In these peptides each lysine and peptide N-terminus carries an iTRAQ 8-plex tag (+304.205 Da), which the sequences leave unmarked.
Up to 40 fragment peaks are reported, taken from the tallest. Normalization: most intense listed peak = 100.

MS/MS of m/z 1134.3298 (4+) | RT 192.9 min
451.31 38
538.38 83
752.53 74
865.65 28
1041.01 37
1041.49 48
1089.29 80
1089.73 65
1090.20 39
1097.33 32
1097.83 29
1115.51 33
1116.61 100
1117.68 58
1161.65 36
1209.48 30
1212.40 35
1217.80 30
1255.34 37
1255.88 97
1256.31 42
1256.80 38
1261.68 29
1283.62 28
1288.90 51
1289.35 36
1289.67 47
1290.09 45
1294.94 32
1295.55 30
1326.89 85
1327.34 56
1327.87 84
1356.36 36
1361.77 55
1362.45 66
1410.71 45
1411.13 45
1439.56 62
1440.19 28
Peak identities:
451.31 → y(1) +K
538.38 → y(2) +S
752.53 → y(4) +TL
865.65 → y(5) +L
1089.73 → b(8)
Candidates:
#1 VDNALQSGN[+0.9840]SQESVTEQDSKDSTYSLSSTLTLSK at M+1 (speculative, 25%)
#2 VDNALQSGNSQESVTEQ[+0.9840]DSKDSTYSLSSTLTLSK at M+1 (speculative, 5%)
#3 another sequence or form (fair, 70%)

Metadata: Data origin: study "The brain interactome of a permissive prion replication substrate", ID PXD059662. The sample was prepared from Mus musculus. Sample conditions: material: brain; treatment: in vivo formaldehyde crosslinking (transcardiac perfusion); extract: anti-PrP immunoprecipitation eluate (HuM-D18 Fab), tryptic peptides. enzyme=trypsin. MS instrument: Orbitrap Fusion | fragmentation: CID. Fragments were measured at unit resolution, so match them within 0.5 m/z.